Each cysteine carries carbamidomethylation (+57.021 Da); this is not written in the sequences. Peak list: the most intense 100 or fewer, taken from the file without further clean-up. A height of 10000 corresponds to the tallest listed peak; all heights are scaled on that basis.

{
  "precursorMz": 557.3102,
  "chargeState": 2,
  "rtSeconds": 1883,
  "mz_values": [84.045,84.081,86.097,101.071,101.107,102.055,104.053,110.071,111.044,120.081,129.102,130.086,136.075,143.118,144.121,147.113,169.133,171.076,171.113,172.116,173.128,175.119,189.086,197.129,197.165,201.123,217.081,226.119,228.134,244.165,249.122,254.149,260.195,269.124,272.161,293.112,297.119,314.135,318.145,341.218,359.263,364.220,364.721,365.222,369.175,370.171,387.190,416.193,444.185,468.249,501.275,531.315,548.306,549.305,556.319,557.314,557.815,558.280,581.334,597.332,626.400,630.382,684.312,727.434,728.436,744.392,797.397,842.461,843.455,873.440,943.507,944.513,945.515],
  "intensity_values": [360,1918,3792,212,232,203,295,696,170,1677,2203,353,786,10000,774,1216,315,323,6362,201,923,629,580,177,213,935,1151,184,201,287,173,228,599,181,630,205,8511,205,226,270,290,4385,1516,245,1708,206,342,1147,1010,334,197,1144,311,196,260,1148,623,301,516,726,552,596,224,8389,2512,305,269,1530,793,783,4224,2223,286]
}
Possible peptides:
1) AVTDPVGDVLK (confidence 99%)
PTMs: none
Calculated monoisotopic mass: 1112.6077 Da
Precursor mass error: -1.7 ppm
Explained intensity: 73%
Measured neutral mass: 1112.606 Da
Identified fragments: 147.113 -> y1; 260.195 -> y2; 359.263 -> y3; 531.315 -> y5; 630.382 -> y6; 727.434 -> y7; 364.220 -> y7^2; 842.461 -> y8; 943.507 -> y9; 171.113 -> b2; 272.161 -> b3; 387.190 -> b4; 129.102 -> y1-18; 130.086 -> y1-17; 254.149 -> b3-18; 369.175 -> b4-18; 143.118 -> a2; 244.165 -> a3; 548.306 -> parent-18^2; 557.314 -> parent^2; 169.133 -> internal PV-28; 173.128 -> internal VT-28; 189.086 -> internal TD-28; 197.129 -> internal PV; 201.123 -> internal VT; 217.081 -> internal TD; 314.135 -> internal TDP; 84.081 -> immonium K-17; 86.097 -> immonium L/I; 101.107 -> immonium K; 144.121 -> a2 iso1; 172.116 -> b2 iso1; 364.721 -> y7^2 iso1; 365.222 -> y7^2 iso2; 557.815 -> parent^2 iso1; 728.436 -> y7 iso1; 944.513 -> y9 iso1; 945.515 -> y9 iso2

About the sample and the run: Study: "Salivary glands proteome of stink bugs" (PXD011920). Experimental condition: material: salivary glands (mature females); extract: soluble protein, trypsin digest. Proteolysis was carried out with trypsin. Source instrument: Q Exactive Plus.